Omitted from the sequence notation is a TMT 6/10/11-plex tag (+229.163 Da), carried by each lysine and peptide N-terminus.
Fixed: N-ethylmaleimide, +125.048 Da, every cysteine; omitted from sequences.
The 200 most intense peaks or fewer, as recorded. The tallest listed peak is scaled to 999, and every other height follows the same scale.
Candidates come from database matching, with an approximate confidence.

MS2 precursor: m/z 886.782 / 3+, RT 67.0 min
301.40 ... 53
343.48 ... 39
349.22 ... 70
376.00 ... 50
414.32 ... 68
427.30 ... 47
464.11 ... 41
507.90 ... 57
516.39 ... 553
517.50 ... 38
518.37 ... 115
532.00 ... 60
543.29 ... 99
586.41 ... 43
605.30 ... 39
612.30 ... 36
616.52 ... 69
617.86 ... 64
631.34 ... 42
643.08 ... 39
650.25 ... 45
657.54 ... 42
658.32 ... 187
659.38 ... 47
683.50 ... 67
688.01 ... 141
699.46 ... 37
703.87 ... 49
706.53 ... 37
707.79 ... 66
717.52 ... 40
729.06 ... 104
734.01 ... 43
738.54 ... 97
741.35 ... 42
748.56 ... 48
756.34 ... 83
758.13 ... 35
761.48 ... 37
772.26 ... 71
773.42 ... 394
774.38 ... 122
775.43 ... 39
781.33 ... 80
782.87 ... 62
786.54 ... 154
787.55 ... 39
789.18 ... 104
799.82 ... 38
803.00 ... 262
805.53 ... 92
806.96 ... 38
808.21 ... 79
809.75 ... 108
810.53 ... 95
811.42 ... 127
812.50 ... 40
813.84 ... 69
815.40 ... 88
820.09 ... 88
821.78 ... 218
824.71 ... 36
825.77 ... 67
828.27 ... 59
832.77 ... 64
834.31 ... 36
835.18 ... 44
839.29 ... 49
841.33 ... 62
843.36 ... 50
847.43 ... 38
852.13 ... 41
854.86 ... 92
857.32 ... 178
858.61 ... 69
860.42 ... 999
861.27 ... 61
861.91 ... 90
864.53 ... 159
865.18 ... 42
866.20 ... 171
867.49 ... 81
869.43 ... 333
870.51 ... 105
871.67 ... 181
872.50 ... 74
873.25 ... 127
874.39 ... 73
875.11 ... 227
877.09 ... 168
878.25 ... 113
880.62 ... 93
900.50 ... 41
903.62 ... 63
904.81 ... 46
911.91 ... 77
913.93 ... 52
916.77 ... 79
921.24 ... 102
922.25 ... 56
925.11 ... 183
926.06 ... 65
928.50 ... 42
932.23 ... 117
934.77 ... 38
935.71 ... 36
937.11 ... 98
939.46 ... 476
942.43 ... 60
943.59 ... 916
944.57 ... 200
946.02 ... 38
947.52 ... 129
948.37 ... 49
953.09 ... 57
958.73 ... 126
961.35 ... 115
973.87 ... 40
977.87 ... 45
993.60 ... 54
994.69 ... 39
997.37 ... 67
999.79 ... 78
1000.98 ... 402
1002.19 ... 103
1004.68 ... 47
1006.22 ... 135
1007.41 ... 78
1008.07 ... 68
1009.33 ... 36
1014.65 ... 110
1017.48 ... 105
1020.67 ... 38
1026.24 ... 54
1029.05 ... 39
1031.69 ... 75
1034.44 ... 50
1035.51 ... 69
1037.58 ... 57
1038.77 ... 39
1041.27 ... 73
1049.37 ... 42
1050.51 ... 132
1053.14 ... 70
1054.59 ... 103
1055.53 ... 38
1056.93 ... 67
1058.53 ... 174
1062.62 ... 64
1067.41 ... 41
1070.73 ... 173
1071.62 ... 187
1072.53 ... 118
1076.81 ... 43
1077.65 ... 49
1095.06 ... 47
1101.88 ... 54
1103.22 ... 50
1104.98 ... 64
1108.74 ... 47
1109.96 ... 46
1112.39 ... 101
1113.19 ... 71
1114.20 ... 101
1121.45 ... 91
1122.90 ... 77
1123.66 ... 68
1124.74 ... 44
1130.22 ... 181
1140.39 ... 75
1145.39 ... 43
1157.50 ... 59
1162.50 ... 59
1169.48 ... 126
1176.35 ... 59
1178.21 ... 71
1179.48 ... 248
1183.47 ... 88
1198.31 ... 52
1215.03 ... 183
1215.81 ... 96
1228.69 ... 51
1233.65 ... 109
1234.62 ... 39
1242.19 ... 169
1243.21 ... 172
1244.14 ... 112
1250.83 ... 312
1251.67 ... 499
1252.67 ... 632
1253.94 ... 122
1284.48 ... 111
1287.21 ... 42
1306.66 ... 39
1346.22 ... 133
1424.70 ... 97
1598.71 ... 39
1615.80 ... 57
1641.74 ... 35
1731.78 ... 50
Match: AIEDDLMKTEDEYETLER
How sure: confident
Formula: C108[13C]8H186N24[15N]2O42S
Theoretical neutral mass: 2657.3148 Da
Matched intensity: 28%
Backbone bonds with an ion: 13 of 17
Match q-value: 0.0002
Residues the ladder does not order: L6-M7, Y13-E14, L16-R18
Annotated peaks: 414.32 (b2), 518.37 (y4), 543.29 (b3), 658.32 (b4), 659.38 (b4 13C), 688.01 (b8++), 738.54 (b9++), 773.42 (b5), 774.38 (b5 13C), 803.00 (b10++), 821.78 (y11++), 860.42 (b11++), 925.11 (b12++), 939.46 (y7), 943.59 (y13++), 1000.98 (y14++), 1017.48 (b7), 1054.59 (y8), 1055.53 (y8 13C), 1058.53 (y15++), 1121.45 (b15++), 1179.48 (y17++), 1183.47 (y9), 1233.65 (b17-H2O++), 1284.48 (y10), 1641.74 (y11)

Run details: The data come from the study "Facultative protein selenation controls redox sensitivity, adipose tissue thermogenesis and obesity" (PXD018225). The sample was obtained from Mus musculus. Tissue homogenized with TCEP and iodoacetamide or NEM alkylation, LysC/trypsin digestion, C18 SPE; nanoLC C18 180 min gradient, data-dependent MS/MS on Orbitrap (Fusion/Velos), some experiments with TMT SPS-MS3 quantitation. Digestion: trypsin. The fragmentation method was CID, and the measurements were made on LTQ Orbitrap Velos. The fragment scans are low resolution (about ±0.5 m/z).